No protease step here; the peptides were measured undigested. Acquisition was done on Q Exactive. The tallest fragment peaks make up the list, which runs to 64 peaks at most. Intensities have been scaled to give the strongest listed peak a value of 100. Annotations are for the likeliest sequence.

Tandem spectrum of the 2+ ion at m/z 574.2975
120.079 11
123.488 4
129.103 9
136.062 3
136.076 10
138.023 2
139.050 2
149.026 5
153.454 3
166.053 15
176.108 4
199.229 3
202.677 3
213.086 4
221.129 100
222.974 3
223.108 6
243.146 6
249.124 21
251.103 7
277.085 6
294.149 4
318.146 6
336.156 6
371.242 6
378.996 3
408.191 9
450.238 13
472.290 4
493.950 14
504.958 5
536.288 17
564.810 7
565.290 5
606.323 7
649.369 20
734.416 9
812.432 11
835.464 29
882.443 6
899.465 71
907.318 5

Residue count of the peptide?
9 amino acid residues.

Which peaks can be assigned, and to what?
120.079	imm. F
136.076	imm. Y
166.053	y1
221.129	a2
223.108	int. SY-CO
243.146	int. KN
249.124	b2
251.103	int. SY
294.149	y2
318.146	b3-H2O
336.156	b3
371.242	int. KNK
408.191	y3
450.238	y7 2+
472.290	y4-CH4SO
536.288	y4
565.290	precursor-H2O 2+
649.369	y5
812.432	y6
835.464	y7-CH4SO
882.443	y7-NH3
899.465	y7

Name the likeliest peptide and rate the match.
{"TFSYIKNKM[+15.9949]": 0.99}

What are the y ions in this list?
y1, y2, y3, y4, y5, y6 and y7.

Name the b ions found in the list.
b2 and b3.